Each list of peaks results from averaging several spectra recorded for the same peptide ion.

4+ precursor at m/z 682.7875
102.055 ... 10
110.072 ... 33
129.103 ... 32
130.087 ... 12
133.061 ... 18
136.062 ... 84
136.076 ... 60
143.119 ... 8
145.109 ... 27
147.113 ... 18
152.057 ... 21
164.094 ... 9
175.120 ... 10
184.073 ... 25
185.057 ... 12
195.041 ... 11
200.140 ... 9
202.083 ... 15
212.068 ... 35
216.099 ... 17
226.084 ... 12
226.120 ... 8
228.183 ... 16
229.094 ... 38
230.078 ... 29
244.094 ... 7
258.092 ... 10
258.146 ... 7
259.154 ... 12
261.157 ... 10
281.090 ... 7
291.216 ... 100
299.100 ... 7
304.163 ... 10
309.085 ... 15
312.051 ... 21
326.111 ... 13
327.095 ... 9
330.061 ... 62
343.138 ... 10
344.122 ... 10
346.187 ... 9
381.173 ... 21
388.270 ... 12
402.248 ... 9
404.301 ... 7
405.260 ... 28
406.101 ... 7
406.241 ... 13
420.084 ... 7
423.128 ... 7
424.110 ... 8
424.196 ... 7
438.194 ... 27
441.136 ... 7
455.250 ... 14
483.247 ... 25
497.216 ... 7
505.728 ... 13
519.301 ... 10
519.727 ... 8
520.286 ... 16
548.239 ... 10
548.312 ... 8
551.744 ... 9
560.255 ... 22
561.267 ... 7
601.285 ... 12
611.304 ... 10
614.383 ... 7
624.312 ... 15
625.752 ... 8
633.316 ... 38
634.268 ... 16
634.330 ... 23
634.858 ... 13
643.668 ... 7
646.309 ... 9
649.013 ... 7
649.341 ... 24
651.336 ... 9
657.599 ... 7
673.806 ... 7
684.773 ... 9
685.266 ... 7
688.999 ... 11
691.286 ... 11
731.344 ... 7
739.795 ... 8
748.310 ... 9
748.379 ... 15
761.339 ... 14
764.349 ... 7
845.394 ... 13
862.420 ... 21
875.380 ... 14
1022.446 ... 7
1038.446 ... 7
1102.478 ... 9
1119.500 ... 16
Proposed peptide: [iTRAQ4plex]-SNHYDNYGGDNNNPC[Carbamidomethyl]NNNNDK[iTRAQ4plex] - near certain
Formula: C103[13C]6H158N36[15N]2O43S | Explained intensity: 40% | Bond coverage: 18 of 20 | Order not fixed by the main ion series: S1-N2, G9-D10
What each peak is: 110.072 imm. H | 136.076 imm. Y | 145.109 cleaved tag | 230.078 internal-GGD | 291.216 y1 | 343.138 internal-NNN | 344.122 internal-DNN | 346.187 b2 | 381.173 b5++ | 406.241 y2 | 438.194 b6++ | 455.250 a3 | 483.247 b3 | 519.727 b7++ | 520.286 y3 | 548.239 b8++ | 551.744 y8-NH3++ | 560.255 y8++ | 625.752 b10-NH3++ | 634.268 b10++ | 634.330 y4 | 646.309 b4 | 691.286 b11++ | 739.795 b12-NH3++ | 748.310 b12++ | 748.379 y5 | 761.339 b5 | 845.394 y6-NH3 | 862.420 y6 | 875.380 b6 | 1022.446 y7 | 1038.446 b7 | 1102.478 y8-NH3 | 1119.500 y8

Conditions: Sample organism: Plasmodium falciparum. Fragmentation used: HCD.